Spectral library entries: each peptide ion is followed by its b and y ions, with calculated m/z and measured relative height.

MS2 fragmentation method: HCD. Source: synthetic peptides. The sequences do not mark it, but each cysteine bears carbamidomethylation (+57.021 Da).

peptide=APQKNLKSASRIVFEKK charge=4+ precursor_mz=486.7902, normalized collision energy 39
- 147.113		100 [y1]
- 582.840		54 [y10^2]
- 275.208		50 [y2]
- 469.289		25 [y12^3]
- 646.888		17 [y11^2]
- 169.097		16 [b2]
- 760.451		16 [y13^2]
- 539.324		12 [y9^2]
- 824.499		10 [y14^2]
- 550.002		9 [y14^3]
- 551.319		9 [y4]
- 404.250		8 [y3]
- 1164.674		7 [y10]
- 625.039		6 [y16^3]
- 703.430		6 [y12^2]
- 425.251		4 [b4]
- 591.341		4 [b11^2]
- 652.378		4 [b6]
- 697.417		4 [b13^2]
- 469.775		3 [b9^2]
- 507.303		3 [y13^3]
- 592.688		3 [y15^3]
- 297.156		2 [b3]
- 503.806		2 [y8^2]
- 1292.769		2 [y11]

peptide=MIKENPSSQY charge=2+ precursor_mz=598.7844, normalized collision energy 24
- 182.081		100 [y1]
- 581.257		41 [y5]
- 800.397		28 [b7]
- 952.437		21 [y8]
- 508.247		17 [b9^2]
- 245.132		10 [b2]
- 310.140		10 [y2]
- 887.429		10 [b8]
- 397.172		7 [y3]
- 400.702		7 [b7^2]
- 444.218		7 [b8^2]
- 502.269		7 [b4]
- 1015.488		7 [b9]

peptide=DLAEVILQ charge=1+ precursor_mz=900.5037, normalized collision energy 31
- 429.198		100 [b4]
- 528.266		99 [b5]
- 300.155		61 [b3]
- 641.350		22 [b6]
- 147.076		19 [y1]
- 229.118		17 [b2]
- 260.160		13 [y2]
- 373.245		4 [y3]

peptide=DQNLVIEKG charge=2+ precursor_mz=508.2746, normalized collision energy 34
- 244.093		100 [b2]
- 204.134		84 [y2]
- 446.261		72 [y4]
- 545.329		54 [y5]
- 358.136		53 [b3]
- 333.177		52 [y3]
- 772.456		39 [y7]
- 471.220		25 [b4]
- 658.413		19 [y6]
- 570.288		6 [b5]
- 450.761		1 [y8^2]